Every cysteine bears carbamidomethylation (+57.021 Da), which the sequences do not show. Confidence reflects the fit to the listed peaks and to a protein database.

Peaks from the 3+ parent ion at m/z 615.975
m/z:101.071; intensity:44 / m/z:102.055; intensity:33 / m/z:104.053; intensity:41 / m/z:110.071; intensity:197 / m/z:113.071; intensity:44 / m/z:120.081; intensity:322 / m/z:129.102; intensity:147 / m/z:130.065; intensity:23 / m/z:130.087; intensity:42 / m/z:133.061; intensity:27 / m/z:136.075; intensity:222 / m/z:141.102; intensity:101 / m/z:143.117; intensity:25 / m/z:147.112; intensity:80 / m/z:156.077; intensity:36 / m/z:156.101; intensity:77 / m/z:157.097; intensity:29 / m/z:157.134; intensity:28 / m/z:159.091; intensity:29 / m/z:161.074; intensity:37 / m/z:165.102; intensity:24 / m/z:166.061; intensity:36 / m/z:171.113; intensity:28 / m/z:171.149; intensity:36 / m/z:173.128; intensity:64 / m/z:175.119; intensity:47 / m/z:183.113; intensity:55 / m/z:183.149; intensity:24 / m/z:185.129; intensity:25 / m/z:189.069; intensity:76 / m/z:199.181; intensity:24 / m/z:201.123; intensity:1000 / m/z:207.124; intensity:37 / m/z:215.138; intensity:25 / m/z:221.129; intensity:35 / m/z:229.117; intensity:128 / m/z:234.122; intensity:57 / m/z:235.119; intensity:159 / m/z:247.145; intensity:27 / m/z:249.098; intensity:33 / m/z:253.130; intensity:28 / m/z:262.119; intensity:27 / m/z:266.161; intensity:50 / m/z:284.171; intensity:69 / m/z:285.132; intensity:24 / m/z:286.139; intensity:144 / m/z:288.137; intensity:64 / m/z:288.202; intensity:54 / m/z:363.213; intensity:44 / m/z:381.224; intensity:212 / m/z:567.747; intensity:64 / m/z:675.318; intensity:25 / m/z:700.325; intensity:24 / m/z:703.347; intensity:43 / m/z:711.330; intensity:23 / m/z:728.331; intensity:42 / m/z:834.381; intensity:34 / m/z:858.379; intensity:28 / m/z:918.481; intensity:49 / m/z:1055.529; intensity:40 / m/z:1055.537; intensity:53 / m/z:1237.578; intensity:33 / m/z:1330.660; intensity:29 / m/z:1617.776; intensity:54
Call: DIGMVFQHFNLYPHK (secure)
Theoretical neutral mass: 1844.9032 Da
Explained intensity: 72%
Backbone bonds with an ion: 8 of 14
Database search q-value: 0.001
Residues whose order the peaks leave open: D1-I2, M4-V5, F6-Q7, F9-Y12
Identified fragments: 101.071 is imm Q; 104.053 is imm M; 110.071 is imm H; 120.081 is imm F; 129.102 is y1-H2O; 130.087 is y1-NH3; 136.075 is imm Y; 143.117 is int. IG-CO; 147.112 is y1; 161.074 is int. GM-CO; 171.113 is int. IG; 189.069 is int. GM; 201.123 is a2; 207.124 is int. PH-CO; 229.117 is b2; 234.122 is int. FN-CO; 235.119 is int. PH; 247.145 is int. VF; 262.119 is int. FN; 266.161 is y2-H2O; 284.171 is y2; 285.132 is int. HF; 286.139 is b3; 288.137 is int. GMV; 363.213 is y3-H2O; 381.224 is y3; 918.481 is y7; 1055.537 is y8; 1330.660 is y10

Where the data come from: The protein sample was treated with trypsin for digestion. The measurements were made on Q Exactive. Multiply charged fragments may be listed at their singly charged m/z, since the data were charge-deconvoluted.